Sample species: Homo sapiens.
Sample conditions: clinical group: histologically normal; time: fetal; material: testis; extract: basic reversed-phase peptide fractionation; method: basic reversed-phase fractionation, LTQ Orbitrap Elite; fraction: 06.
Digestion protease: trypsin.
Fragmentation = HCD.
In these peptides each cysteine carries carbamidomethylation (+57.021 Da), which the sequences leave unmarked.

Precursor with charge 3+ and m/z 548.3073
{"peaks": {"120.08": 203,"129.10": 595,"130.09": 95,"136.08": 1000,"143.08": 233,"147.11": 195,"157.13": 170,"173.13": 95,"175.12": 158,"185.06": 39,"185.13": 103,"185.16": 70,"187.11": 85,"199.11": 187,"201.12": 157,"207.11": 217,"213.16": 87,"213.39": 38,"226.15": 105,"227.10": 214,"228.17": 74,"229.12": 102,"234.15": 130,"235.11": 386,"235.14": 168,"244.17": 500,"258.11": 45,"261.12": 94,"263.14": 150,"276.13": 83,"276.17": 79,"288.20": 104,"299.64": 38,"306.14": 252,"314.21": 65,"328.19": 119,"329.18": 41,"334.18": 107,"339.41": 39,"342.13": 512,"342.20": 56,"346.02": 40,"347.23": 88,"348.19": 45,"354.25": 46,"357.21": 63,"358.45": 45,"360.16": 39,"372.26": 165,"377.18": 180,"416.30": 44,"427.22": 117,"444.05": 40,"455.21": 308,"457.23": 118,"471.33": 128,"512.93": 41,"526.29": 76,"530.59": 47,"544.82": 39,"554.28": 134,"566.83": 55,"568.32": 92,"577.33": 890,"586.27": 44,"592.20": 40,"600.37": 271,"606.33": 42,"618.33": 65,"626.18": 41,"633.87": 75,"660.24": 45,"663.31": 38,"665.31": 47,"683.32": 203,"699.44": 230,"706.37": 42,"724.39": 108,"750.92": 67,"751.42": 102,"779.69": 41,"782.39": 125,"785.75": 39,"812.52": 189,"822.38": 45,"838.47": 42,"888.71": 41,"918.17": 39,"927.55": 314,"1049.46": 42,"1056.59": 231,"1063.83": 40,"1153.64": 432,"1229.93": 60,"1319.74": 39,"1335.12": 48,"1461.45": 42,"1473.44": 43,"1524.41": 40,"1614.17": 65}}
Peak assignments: 147.11: y(1) +K, 244.17: y(2) +P, 372.26: y(3) +K, 471.33: y(4) +V, 600.37: y(5) +E, 699.44: y(6) +V, 812.52: y(7) +L, 927.55: y(8) +D, 1056.59: y(9) +E, 1153.64: y(10) +P, 577.33: y(10)^2, 633.87: y(11)^2 +L, 750.92: y(13)^2 +YA, 143.08: b(1) +[Carbamyl]-V, 306.14: b(2) +Y, 377.18: b(3) +A, 129.10: y(1)-H2O, 130.09: y(1)-NH3, 226.15: y(2)-H2O, 354.25: y(3)-H2O, 568.32: y(10)-H2O^2, 157.13: internal AL-CO, 185.13: internal AL, 185.16: internal LV-CO, 199.11: internal PE-CO, 201.12: internal DL-CO, 207.11: internal YA-CO, 213.16: internal LV, 227.10: internal PE, 228.17: internal VK, 229.12: internal DL, 235.11: internal YA, 328.19: internal DLV, 342.13: internal PED, 342.20: internal LVE, 348.19: internal YAL, 357.21: internal EVK, 455.21: internal LPED, 457.23: internal EDLV, 554.28: internal PEDLV, 683.32: internal PEDLVE, 136.08: imm(Y), 751.42: y(13)^2 iso1
Best hit: [Carbamyl]-VYALPEDLVEVKPK
Chance of being right: 99%
Modifications: carbamylation on the N-terminus
Intensity explained: 72%
Backbone bonds with an ion: 13 of 13
Species: Homo sapiens
Measured neutral mass: 1641.900 Da